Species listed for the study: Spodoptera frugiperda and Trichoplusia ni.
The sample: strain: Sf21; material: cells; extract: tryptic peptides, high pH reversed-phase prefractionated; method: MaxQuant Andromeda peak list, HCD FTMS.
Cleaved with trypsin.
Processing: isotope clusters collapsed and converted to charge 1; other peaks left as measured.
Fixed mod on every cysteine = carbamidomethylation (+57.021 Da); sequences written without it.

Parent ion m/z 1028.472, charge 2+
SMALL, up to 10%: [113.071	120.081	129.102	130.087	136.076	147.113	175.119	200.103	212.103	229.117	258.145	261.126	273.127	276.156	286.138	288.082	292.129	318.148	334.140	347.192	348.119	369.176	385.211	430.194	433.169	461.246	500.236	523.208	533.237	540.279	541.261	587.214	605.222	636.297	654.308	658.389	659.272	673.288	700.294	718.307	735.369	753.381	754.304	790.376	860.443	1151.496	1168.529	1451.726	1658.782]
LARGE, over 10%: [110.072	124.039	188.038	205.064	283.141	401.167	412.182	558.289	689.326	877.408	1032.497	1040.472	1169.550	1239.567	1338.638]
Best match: GM(ox)LDGDLVAQYSTMPNAEK
Probability correct: 99%
Bonds covered: 14 of 18
Precursor neutral mass: 2054.929 Da
Residues the ladder does not order: G1-M2, D4-D6, P15-N16
Peaks accounted for: 129.102 y1-H2O | 130.087 y1-NH3 | 136.076 imm Y | 147.113 y1 | 200.103 internal-AQ | 205.064 b2 | 212.103 internal-PN | 229.117 internal-LD | 258.145 y2-H2O | 261.126 internal-M(ox)L | 276.156 y2 | 283.141 internal-PNA | 286.138 internal-LDG | 288.082 internal-DGD | 292.129 internal-QY | 318.148 b3 | 347.192 y3 | 369.176 b4-CH4SO | 385.211 internal-GDLV | 401.167 internal-LDGD | 412.182 internal-PNAE | 540.279 y5-H2O | 541.261 y5-NH3 | 558.289 y5 | 587.214 b6-H2O | 605.222 b6 | 654.308 b7-CH4SO | 689.326 y6 | 700.294 b7-H2O | 718.307 b7 | 753.381 b8-CH4SO | 790.376 y7 | 877.408 y8 | 1040.472 y9 | 1151.496 y10-NH3 | 1168.529 y10 | 1239.567 y11 | 1338.638 y12 | 1451.726 y13